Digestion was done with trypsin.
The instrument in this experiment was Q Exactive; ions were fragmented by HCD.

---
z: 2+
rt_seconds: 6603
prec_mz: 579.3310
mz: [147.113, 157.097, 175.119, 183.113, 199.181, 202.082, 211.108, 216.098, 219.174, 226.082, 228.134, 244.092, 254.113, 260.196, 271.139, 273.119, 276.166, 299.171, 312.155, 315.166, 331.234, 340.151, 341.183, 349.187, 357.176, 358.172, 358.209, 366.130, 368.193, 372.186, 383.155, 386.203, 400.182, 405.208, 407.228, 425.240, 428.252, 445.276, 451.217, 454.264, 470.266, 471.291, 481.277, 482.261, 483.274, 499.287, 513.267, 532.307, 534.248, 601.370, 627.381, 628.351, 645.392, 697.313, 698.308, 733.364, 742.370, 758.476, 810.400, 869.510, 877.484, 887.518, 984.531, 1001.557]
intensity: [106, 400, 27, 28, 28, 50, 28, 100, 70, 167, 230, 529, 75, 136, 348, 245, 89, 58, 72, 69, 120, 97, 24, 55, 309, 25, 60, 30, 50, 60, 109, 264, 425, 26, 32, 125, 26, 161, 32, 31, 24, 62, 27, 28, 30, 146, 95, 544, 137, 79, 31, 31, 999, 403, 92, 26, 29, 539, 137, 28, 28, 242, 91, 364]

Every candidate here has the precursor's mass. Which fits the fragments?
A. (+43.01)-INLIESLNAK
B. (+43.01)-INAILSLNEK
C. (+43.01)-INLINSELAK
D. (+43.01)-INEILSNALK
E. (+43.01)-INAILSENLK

D
The number of matched b and y ions is 7 for A, 5 for B, 6 for C, 13 for D and 6 for E.

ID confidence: probable
Fragment ions: y6 = 645.392, y5 = 532.307, y7 = 758.476, internal-NE = 244.092, b3 = 400.182, b1 = 157.097, y9 = 1001.557, b2 = 271.139, internal-NEI = 357.176, internal-LSNA = 386.203, internal-SNA = 273.119, y8 = 887.518, internal-NE-H2O = 226.082, y4 = 445.276, b7-NH3 = 810.400, y2 = 260.196, y3 = 331.234, b3-NH3 = 383.155, y1 = 147.113, internal-NE-CO = 216.098, b4 = 513.267, y9-NH3 = 984.531, b2-NH3 = 254.113, internal-LSN = 315.166, a3 = 372.186, internal-NAL = 299.171, internal-SN = 202.082, y6-H2O = 627.381, y8-H2O = 869.510, y4-NH3 = 428.252